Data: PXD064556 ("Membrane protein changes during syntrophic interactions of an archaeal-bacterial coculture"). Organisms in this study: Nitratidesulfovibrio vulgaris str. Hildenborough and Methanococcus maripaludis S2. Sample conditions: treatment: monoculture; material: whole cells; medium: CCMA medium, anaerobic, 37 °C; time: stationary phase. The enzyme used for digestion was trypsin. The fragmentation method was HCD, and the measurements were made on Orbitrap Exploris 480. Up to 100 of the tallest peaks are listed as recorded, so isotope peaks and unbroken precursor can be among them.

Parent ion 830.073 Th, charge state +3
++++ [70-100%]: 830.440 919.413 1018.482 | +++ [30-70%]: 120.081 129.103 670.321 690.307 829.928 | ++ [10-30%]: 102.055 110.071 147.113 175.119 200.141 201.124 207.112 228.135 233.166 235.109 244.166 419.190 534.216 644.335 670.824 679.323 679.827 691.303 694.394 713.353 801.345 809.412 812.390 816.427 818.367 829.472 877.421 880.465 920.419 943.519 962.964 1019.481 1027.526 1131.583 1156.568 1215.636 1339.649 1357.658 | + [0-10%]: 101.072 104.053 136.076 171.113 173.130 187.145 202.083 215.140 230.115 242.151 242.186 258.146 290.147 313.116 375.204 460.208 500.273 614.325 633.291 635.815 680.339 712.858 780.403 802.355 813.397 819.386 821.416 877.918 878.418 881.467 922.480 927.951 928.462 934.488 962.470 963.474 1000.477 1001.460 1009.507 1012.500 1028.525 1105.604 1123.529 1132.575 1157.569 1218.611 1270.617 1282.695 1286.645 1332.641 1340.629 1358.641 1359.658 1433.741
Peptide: SFLKFADAFENSIVTQGVDEDR
Confidence: almost certain, 99%
Molecular formula: C110H166N28O38
Monoisotopic mass: 2487.1918 Da
Explained intensity: 57%
Source protein: A-type ATP synthase subunit B (atpB, Q6LYE6)
Location: 405-426
Protein's organism: Methanococcus maripaludis
Measured neutral mass: 2487.197 Da
Stretches of unproven order: S1-F2, L3-A6
Matched peaks: Q immonium (101.072), E immonium (102.055), F immonium (120.081), SI-CO internal (173.130), y1 (175.119), SI internal (201.124), NS internal (202.083), a2 (207.112), TQ internal (230.115), b2 (235.109), LK internal (242.186), y2 (290.147), y3 (419.190), y8^2+ (460.208), y4 (534.216), y5 (633.291), b11^2+ (635.815), b12-H2O^2+ (670.321), b12-H2O^2+ isotope (670.824), b12^2+ (679.323), b12^2+ isotope (679.827), y6 (690.307), y6 isotope (691.303), b6 (694.394), y7-NH3 (801.345), y7-NH3 isotope (802.355), b7 (809.412), y7 (818.367), b8 (880.465), b8 isotope (881.467), y8 (919.413), y8 isotope (920.419), y9-H2O (1000.477), y9-NH3 (1001.460), b9-H2O (1009.507), y9 (1018.482), y9 isotope (1019.481), b9 (1027.526), b9 isotope (1028.525), y10 (1131.583), b10 (1156.568), b10 isotope (1157.569), y11 (1218.611), b11 (1270.617), y12 (1332.641), b12-H2O (1339.649), b12-NH3 (1340.629), b12 (1357.658)